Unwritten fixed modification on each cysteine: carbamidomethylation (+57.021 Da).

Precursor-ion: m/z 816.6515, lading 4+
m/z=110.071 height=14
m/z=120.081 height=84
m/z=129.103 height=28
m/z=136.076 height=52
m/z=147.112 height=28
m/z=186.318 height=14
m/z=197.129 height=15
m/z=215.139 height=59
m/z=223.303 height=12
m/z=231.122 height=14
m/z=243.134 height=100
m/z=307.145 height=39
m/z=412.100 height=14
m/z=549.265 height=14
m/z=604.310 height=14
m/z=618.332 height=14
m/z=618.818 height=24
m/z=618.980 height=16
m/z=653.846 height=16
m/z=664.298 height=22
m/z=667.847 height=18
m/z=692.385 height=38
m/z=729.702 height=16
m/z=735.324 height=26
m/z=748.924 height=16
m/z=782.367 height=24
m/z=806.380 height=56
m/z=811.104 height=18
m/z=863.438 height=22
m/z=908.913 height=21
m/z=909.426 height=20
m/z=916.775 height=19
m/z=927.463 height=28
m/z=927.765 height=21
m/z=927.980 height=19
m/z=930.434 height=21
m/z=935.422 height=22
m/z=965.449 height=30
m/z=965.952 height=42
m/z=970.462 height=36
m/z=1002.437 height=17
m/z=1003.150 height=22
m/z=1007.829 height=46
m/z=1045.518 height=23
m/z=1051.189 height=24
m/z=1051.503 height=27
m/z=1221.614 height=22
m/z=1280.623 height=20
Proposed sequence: not identified

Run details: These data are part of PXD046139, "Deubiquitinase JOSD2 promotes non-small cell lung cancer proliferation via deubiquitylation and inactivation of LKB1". organism=Homo sapiens. Experimental condition: material: cell lysate affinity pull-down. The protease used was trypsin. Which instrument and fragmentation? Q Exactive Plus and HCD.